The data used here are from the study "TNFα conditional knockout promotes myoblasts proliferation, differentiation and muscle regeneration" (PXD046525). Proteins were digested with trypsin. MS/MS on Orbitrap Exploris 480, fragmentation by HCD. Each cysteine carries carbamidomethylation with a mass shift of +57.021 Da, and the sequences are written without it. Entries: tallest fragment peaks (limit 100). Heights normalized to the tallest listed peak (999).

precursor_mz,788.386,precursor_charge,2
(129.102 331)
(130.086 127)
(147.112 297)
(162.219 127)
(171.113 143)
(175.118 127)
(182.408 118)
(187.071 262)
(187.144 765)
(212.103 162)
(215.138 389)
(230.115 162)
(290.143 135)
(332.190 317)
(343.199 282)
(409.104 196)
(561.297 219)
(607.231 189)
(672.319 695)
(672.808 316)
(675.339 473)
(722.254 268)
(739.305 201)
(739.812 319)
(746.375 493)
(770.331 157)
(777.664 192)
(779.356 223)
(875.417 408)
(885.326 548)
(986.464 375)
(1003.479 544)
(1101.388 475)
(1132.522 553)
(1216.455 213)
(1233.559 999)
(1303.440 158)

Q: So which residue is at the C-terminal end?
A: Lysine, K.

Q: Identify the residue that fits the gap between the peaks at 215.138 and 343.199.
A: Subtraction gives 128.061, which matches the residue mass of glutamine (Q) (128.059).

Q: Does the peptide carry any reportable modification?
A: Modifications to report: none.

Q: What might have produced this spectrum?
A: TLQTEQEANTQGQK, very strong

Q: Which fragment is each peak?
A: y1-H2O = 129.102; y1-NH3 = 130.086; y1 = 147.112; a2 = 187.144; int. QT-H2O = 212.103; b2 = 215.138; int. QT = 230.115; y3 = 332.190; b3 = 343.199; y5 = 561.297; y12-NH3++ = 672.808; y6 = 675.339; y7 = 746.375; y8 = 875.417; y9 = 1003.479; y10 = 1132.522; y11 = 1233.559